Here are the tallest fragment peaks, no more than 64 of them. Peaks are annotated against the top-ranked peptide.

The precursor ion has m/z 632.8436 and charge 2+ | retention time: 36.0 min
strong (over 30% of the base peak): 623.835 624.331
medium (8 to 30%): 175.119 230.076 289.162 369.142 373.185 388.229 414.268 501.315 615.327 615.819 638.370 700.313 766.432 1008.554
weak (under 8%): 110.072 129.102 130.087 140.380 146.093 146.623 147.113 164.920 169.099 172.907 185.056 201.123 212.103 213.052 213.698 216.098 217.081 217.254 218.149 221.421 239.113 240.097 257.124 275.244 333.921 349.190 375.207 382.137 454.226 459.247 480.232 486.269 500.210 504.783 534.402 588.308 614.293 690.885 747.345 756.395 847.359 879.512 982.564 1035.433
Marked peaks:
175.12: y1
289.16: y2
388.23: y3
501.32: y4
638.37: y5
766.43: y6
879.51: y7
1008.55: y8
504.78: y8^2+
257.12: b2
375.21: y6-NH3^2+
239.11: b2-H2O
240.10: b2-NH3
369.14: b3-NH3
747.35: b6-NH3
623.84: parent-H2O^2+
624.33: parent-NH3^2+
110.07: imm. H
Leading candidate: QQEIQHIVNR
Conf.: 0.99
Modified residues: none; Calculated monoisotopic mass: 1263.6684 Da; Precursor mass error: +3.4 ppm; From protein: CCR4-NOT transcription complex subunit 1 (CNOT1, A5YKK6); Location: 29-38; Protein's organism: Homo sapiens; Neutral mass: 1263.673 Da

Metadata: Biological source: Homo sapiens. Fragmentation = HCD.